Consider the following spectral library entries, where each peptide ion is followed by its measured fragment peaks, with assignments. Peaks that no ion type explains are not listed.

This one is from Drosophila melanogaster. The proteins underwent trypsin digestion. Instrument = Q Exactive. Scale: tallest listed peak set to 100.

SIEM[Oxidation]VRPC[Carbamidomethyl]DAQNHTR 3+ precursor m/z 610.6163
102.06	3 "immonium E"
104.05	5 "immonium M"
110.07	4 "immonium H"
173.13	79 "a2"
175.12	4 "y1"
201.12	10 "b2"
527.27	3 "y4"
543.92	5 "y13+++"
627.80	6 "y10++"
677.32	13 "y11++"
718.85	4 "y12-CH4SO++"
750.84	14 "y12++"
806.35	12 "y13-H2O++"
806.86	4 "y13-NH3++"
815.36	76 "y13++"
1098.46	5 "y9"
1565.72	100 "y13-CH4SO"
ID confidence: 99%

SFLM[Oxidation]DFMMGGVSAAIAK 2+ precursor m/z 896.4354
120.08	44 "immonium F"
129.10	21 "y1-H2O"
147.11	22 "y1"
157.13	20 "int. AI-CO"
185.13	43 "int. AI"
207.11	47 "a2"
218.15	32 "y2"
235.11	68 "b2"
261.13	8 "int. LM[Oxidation]"
263.07	18 "int. M[Oxidation]D"
331.23	16 "y3"
348.19	43 "b3"
376.16	25 "int. LM[Oxidation]D"
402.27	20 "y4"
410.14	11 "int. M[Oxidation]DF"
473.31	9 "y5"
495.23	18 "b4"
560.35	27 "y6"
592.24	16 "b5-H2O"
716.42	26 "y8"
739.31	9 "b6-H2O"
773.45	100 "y9"
779.37	7 "y15++"
888.36	8 "b7"
904.49	77 "y10"
1035.54	79 "y11"
1182.61	35 "y12"
1297.63	46 "y13"
1444.66	8 "y14"
ID confidence: 90%

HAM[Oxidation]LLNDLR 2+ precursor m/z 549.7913
110.07	80 "immonium H"
175.12	38 "y1"
181.11	19 "a2"
209.10	53 "b2"
288.20	100 "y2"
517.27	5 "y4"
811.38	6 "b7"
826.48	37 "y7-CH4SO"
897.51	36 "y8-CH4SO"
ID confidence: 95%

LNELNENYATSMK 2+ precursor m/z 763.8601
102.06	6 "immonium E"
129.10	7 "y1-H2O"
136.08	6 "immonium Y"
147.11	8 "y1"
211.11	11 "b2-NH3"
226.08	6 "int. NE-H2O"
228.13	52 "b2"
244.09	24 "int. NE"
340.15	15 "b3-NH3"
357.17	48 "b3"
365.18	16 "y3"
466.23	9 "y4"
537.27	11 "y5"
700.33	10 "y6"
814.37	28 "y7"
943.41	20 "y8"
1057.46	100 "y9"
1170.53	18 "y10"
ID confidence: 99%

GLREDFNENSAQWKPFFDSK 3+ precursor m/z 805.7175
101.07	10 "immonium Q"
120.08	27 "immonium F"
129.10	53 "y1-H2O"
130.09	11 "y1-NH3"
147.11	20 "y1"
159.09	47 "immonium W"
234.14	56 "y2"
496.24	7 "y4"
507.22	22 "int. PFFD"
571.28	10 "b5"
572.76	6 "b10-H2O++"
718.35	15 "b6"
740.36	100 "y6"
832.39	12 "b7"
961.43	23 "b8"
1054.53	29 "y8"
1162.51	30 "b10"
1165.56	7 "y9-NH3"
1233.55	15 "b11"
1361.59	23 "b12"
1547.68	16 "b13"
2181.99	49 "b18"
ID confidence: 99%